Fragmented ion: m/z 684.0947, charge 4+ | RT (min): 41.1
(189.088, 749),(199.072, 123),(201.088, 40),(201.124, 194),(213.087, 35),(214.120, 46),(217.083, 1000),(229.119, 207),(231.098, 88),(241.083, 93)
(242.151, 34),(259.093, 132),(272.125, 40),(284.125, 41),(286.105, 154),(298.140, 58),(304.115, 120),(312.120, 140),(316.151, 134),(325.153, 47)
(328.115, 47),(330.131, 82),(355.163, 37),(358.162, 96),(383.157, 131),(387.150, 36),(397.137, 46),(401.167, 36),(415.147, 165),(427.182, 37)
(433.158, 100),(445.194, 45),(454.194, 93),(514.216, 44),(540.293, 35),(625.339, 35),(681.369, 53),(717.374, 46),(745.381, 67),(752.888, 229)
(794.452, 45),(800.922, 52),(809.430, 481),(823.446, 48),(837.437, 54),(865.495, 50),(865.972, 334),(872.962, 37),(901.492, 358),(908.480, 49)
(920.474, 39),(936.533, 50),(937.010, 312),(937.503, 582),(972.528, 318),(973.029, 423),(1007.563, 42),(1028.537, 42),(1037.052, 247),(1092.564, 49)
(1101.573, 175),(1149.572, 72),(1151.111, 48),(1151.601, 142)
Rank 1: SESEVEEAAAIIAQRPDNPREFFK
Match probability: 0.99
Formula: C119H185N33O41
Precursor mass error: +3.3 ppm
Share of listed intensity explained: 80%
Backbone bonds with an ion: 14 of 23
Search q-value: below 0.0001
From protein: Drebrin (DBN1, Q16643)
Protein positions: 272-295
Measured neutral mass: 2732.350 Da
Order not shown by the fragments: S1-E2, Q14-R15, P16-N18, P19-K24
Peak annotations: 189.088 [a2]; 199.072 [b2-H2O]; 201.088 [internal EA]; 201.124 [internal EV-CO]; 213.087 [internal PD]; 214.120 [internal AAA]; 217.083 [b2]; 229.119 [internal EV]; 231.098 [internal EE-CO]; 241.083 [internal EE-H2O]; 259.093 [internal EE]; 272.125 [internal EAA]; 286.105 [b3-H2O]; 298.140 [internal SEV-H2O]; 304.115 [b3]; 312.120 [internal EEA-H2O]; 316.151 [internal SEV]; 330.131 [internal EEA]; 358.162 [internal EVE]; 401.167 [internal EEAA]; 415.147 [b4-H2O]; 433.158 [b4]; 445.194 [internal ESEV]; 514.216 [b5-H2O]; 717.374 [y11^2+]; 752.888 [y12^2+]; 800.922 [y13-NH3^2+]; 809.430 [y13^2+]; 823.446 [y6]; 865.972 [y14^2+]; 901.492 [y15^2+]; 920.474 [y7-NH3]; 937.010 [y16^2+]; 972.528 [y17^2+]; 973.029 [y17^2+ isotope]; 1028.537 [y18-NH3^2+]; 1037.052 [y18^2+]; 1092.564 [y19-H2O^2+]; 1101.573 [y19^2+]; 1149.572 [y9]; 1151.111 [y20^2+]

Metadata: Species sampled: Homo sapiens. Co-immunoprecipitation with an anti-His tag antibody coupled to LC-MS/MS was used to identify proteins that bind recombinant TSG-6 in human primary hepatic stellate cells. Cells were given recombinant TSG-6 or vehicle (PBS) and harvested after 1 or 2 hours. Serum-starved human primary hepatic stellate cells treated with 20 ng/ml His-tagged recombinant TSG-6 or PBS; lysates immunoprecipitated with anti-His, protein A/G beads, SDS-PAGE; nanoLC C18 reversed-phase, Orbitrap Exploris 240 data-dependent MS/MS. Recorded for this sample: material: primary hepatic stellate cells; treatment: vehicle (PBS); time: 1 h; extract: anti-His tag co-immunoprecipitation. Digestion enzyme: trypsin. Fragmentation = HCD.